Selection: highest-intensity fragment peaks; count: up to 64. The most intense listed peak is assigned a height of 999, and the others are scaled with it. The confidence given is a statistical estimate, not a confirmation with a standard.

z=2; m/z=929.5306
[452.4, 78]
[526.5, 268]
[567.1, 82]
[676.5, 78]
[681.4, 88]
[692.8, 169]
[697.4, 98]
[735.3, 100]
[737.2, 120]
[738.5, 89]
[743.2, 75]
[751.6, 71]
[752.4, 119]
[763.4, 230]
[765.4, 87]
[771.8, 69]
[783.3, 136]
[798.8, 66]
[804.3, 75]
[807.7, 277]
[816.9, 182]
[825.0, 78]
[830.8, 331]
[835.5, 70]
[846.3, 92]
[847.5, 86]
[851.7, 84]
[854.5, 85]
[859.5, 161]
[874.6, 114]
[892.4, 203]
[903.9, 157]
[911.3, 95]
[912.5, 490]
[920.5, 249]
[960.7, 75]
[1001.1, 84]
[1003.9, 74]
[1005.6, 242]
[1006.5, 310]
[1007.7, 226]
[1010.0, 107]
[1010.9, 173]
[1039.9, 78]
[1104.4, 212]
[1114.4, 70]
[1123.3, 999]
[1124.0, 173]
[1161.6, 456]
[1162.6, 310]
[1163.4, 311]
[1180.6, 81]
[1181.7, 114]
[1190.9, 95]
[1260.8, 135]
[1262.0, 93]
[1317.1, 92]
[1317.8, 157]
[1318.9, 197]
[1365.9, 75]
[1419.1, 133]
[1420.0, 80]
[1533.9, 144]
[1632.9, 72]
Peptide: IIVNTGVGVLESVTSLEK
Match confidence: 0.99
Chemical formula: C82H144N20O28 | Matched intensity: 26% | Source protein: Uncharacterized protein (KP509_34G040700, A0A8T2QKG9) | Position in protein: 107-124 | Protein's organism: Ceratopteris richardii | Neutral mass: 1857.047 Da | Residues the ladder does not order: I1-T5, V13-K18
Peak assignments:
676.5  y6
763.4  y7
892.4  y8
1005.6  y9
1104.4  y10
1161.6  y11
1260.8  y12
1317.8  y13
697.4  b7
737.2  b8-NH3
835.5  b9-H2O
1365.9  b14-NH3
920.5  parent-H2O^2+
1162.6  y11 13C

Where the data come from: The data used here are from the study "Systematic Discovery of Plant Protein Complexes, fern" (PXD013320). The sample derives from Ceratopteris richardii. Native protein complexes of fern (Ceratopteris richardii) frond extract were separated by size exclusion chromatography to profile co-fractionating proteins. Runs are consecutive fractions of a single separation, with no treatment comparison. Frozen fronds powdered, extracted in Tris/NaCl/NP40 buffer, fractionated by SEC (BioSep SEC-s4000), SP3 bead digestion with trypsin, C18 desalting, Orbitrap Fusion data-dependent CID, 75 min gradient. The sample: run type: fraction series; material: frond extract; extract: native extract, size exclusion chromatography. The protease used was trypsin. Instrument: Orbitrap Fusion. Fragment tolerance: 0.5 m/z.